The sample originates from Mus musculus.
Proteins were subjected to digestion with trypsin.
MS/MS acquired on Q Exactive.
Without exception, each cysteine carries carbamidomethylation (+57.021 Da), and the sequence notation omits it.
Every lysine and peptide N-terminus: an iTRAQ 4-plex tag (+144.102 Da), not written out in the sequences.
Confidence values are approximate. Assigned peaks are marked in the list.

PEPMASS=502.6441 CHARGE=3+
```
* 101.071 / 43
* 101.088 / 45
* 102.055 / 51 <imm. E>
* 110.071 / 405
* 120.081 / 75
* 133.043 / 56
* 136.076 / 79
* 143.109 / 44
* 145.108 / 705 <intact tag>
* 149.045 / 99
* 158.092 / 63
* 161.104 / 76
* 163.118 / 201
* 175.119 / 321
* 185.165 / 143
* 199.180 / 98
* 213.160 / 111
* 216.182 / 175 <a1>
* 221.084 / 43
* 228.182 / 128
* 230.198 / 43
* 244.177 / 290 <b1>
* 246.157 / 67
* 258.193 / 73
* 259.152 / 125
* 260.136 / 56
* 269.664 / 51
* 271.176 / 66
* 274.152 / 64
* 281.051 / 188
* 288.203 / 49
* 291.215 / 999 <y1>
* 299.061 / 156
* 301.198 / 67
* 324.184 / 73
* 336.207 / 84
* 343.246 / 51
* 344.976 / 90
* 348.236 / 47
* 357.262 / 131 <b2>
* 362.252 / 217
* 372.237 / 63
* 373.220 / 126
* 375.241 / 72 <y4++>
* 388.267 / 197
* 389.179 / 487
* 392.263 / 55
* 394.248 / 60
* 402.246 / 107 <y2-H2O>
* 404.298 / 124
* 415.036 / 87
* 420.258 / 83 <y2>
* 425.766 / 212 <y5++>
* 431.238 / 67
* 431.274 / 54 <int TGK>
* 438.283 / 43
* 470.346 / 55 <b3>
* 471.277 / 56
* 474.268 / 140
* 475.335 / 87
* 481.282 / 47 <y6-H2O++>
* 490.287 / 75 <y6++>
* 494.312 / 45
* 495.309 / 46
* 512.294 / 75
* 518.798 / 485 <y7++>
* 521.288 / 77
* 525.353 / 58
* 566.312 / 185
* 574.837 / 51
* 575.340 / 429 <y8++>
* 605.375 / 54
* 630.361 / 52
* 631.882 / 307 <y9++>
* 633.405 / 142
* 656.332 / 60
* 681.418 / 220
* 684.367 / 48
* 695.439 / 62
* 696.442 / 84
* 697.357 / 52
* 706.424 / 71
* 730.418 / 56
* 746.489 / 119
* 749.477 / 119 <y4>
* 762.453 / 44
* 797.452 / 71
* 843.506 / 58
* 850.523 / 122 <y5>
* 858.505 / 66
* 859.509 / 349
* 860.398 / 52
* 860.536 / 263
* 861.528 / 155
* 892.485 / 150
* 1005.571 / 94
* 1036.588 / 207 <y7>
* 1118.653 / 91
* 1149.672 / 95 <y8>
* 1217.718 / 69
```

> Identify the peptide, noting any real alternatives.
VLLGETGKEK 99%